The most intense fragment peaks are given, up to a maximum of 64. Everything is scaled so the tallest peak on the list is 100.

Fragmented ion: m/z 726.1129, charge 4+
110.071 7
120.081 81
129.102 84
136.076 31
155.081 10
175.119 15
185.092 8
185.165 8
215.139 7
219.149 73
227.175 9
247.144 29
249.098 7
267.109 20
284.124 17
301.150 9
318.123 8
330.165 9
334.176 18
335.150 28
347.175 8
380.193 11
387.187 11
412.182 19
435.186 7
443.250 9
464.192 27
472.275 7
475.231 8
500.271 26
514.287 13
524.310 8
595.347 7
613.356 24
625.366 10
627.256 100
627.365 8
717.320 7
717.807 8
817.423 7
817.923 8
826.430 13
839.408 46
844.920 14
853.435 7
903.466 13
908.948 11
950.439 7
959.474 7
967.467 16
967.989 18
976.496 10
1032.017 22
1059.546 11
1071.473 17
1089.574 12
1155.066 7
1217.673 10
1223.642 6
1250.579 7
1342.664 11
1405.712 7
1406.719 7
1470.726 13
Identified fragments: 175.12 (y1 +R), 335.15 (y2 +C(+57.02)), 464.19 (y3 +E), 627.26 (y4 +Y), 839.41 (y6 +IV), 967.47 (y7 +Q), 1250.58 (y10 +PGE), 1155.07 (y20++), 247.14 (b2 +FV), 334.18 (b3 +S), 976.50 (b9), 1089.57 (b10 +L), 1217.67 (b11 +K), 826.43 (b15++), 903.47 (b17++ +PG), 967.99 (b18++ +E), 1032.02 (b19++ +Q), 318.12 (y2-NH3), 950.44 (y7-NH3), 475.23 (y7-H2O++), 959.47 (b9-NH3), 817.42 (b15-H2O++), 817.92 (b15-NH3++), 219.15 (a2), 155.08 (internal PG), 185.09 (internal PS), 215.14 (internal TL), 284.12 (internal PGE), 347.18 (internal SMK), 412.18 (internal PGEQ), 435.19 (internal PSYS), 625.37 (internal PQGTLK), 120.08 (F immonium), 136.08 (Y immonium)
Likeliest peptide: FVSMKPQGTLKPSYSPGEQIVYEC(+57.02)R - 99%
Formula: C129H201N33O39S2; Calculated monoisotopic mass: 2900.4201 Da; Protein match: Membrane cofactor protein (CD46, F1N4W4); Protein's organism: Bos taurus; Measured neutral mass: 2900.422 Da; Order not shown by the fragments: F1-V2, M4-K5, P6-T9, P12-S15, P16-G17, I20-V21

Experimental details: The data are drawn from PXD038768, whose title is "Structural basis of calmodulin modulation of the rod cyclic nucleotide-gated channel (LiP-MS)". Origin (species): Bos taurus. Recorded for this sample: material: rod outer segment membranes. Proteins were digested with trypsin. Measured on Orbitrap Exploris 480 (HCD).